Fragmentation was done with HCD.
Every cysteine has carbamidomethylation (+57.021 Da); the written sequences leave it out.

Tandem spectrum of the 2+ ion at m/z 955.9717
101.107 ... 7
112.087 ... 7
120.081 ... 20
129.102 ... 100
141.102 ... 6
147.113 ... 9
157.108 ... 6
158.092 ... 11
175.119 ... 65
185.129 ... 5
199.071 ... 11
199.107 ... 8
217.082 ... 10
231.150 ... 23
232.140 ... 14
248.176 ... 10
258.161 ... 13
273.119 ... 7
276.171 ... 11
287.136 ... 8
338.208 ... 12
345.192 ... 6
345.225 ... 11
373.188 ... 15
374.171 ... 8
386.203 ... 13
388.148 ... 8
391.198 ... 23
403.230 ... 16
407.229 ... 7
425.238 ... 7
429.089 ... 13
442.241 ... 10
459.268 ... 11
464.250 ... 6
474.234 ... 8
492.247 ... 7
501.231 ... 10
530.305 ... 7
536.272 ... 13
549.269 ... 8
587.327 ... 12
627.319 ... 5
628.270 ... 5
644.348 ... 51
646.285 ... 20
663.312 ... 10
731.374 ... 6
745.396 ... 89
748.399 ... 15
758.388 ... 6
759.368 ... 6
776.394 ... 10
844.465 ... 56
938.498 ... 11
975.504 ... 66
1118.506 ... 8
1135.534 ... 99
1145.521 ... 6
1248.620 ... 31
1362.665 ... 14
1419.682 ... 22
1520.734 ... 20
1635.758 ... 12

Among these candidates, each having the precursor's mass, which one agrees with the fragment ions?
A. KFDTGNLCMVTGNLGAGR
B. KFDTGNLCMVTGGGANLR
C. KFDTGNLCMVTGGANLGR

(C)

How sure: high
Peak annotations: a1 at 101.107; immonium R-NH3 at 112.087; immonium F at 120.081; y1-H2O at 157.108; y1-NH3 at 158.092; y1 at 175.119; int(DT-H2O) at 199.071; int(DT) at 217.082; y2 at 232.140; a2 at 248.176; b2-H2O at 258.161; int(TGN) at 273.119; b2 at 276.171; int(TGGA) at 287.136; y3 at 345.225; b3-H2O at 373.188; b3-NH3 at 374.171; int(TGNL) at 386.203; int(DTGN) at 388.148; b3 at 391.198; y4-NH3 at 442.241; y4 at 459.268; a4 at 464.250; b4-H2O at 474.234; b4 at 492.247; y5 at 530.305; b5 at 549.269; y6 at 587.327; y7-NH3 at 627.319; y7 at 644.348; b6-NH3 at 646.285; b6 at 663.312; y8 at 745.396; a7 at 748.399; b7-H2O at 758.388; b7-NH3 at 759.368; b7 at 776.394; y9 at 844.465; y10 at 975.504; y11-NH3 at 1118.506; y11 at 1135.534; y12 at 1248.620; y13 at 1362.665; y14 at 1419.682; y15 at 1520.734; y16 at 1635.758